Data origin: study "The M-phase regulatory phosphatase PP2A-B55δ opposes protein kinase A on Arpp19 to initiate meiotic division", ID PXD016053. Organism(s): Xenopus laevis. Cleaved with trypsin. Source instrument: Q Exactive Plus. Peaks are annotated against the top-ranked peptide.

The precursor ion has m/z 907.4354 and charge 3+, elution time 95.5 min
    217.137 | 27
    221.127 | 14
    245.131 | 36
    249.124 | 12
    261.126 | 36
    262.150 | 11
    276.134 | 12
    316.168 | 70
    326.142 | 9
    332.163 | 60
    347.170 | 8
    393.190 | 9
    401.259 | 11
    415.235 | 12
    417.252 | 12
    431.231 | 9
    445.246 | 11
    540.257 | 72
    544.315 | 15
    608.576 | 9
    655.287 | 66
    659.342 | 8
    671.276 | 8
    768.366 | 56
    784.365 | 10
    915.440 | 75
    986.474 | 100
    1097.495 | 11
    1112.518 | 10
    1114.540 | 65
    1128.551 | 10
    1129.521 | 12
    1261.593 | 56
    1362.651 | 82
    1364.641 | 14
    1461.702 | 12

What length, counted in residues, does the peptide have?
24 amino acid residues.

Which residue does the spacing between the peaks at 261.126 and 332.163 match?
The separation is 71.037, consistent with alanine (A) at residue mass 71.037.

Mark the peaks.
262.15: y2, 393.19: y3, 540.26: y4, 655.29: y5, 768.37: y6, 915.44: y7, 986.47: y8, 1114.54: y9, 1261.59: y10, 1362.65: y11, 1461.70: y12, 261.13: b2, 332.16: b3, 445.25: b4, 544.32: b5, 659.34: b6, 1097.50: y9-NH3, 1129.52: y20-H2O²⁺, 417.25: a4, 221.13: TF-CO internal, 249.12: TF internal, 276.13: FQ internal, 326.14: PNN internal, 347.17: FQA internal, 431.23: M(ox)AIV internal

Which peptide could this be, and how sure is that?
  IM(ox)AIVDPNNSGMVTFQAFIDFMSR, near certain

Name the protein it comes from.
Actinin alpha 4 S homeolog isoform X2 (actn4.S, A0A8J1LN98), residues 829 to 852; number of other genes with the same peptide: 3.

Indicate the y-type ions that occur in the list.
y2, y3, y4, y5, y6, y7, y8, y9, y10, y11 and y12.

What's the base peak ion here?
m/z 986.474: y8, the last 8 residues (AFIDFMSR), charge 1+.

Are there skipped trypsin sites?
Missed sites: 0.